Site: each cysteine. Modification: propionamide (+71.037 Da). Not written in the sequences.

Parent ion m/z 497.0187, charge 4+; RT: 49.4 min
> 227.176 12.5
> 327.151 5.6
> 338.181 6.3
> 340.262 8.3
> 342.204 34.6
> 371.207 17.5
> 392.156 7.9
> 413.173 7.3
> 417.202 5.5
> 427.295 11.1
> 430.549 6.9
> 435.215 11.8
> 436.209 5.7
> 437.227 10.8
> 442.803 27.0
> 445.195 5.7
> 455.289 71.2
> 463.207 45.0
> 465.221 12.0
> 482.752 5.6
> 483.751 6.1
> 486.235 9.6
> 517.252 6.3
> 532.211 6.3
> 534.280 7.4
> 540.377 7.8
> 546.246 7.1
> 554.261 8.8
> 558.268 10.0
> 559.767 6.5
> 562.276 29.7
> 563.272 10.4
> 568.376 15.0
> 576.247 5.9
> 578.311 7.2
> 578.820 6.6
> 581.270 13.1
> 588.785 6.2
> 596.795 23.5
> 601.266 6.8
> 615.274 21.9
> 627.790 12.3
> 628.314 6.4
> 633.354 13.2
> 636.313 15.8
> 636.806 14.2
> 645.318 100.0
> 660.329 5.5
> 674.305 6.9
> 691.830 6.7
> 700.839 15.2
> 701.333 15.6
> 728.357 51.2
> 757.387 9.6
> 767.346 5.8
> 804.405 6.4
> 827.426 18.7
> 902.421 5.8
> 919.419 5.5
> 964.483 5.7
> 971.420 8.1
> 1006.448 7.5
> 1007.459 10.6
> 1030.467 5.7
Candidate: IILDIQPGGNHVIEDSHK - 99%
Mods: none
Formula: C87H141N25O28
Precursor error: +4.0 ppm
Share of listed intensity explained: 63%
Cleavages seen: 12 of 17
Source protein: Prolyl endopeptidase-like (PREPL, Q4J6C6)
Protein positions: 680-697
Residues whose order the peaks leave open: G8-N10, S16-K18
Labelled peaks:
- b2, 227.18
- b3, 340.26
- ILD internal, 342.20
- y3, 371.21
- a4, 427.30
- y12(3+), 430.55
- IEDS internal, 445.20
- b4, 455.29
- PGGNH internal, 463.21
- y8(2+), 482.75
- y4, 486.24
- a5, 540.38
- y10-17(2+), 559.77
- PGGNHV internal, 562.28
- b5, 568.38
- y11(2+), 596.80
- y5, 615.27
- y12-18(2+), 636.31
- y12-17(2+), 636.81
- y12(2+), 645.32
- y13-17(2+), 700.84
- y6, 728.36
- y14-17(2+), 757.39
- y7, 827.43
- y8, 964.48

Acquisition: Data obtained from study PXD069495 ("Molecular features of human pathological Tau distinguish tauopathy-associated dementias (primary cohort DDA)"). The analysed material came from Homo sapiens. Protein cleavage by trypsin. The instrument was timsTOF Pro.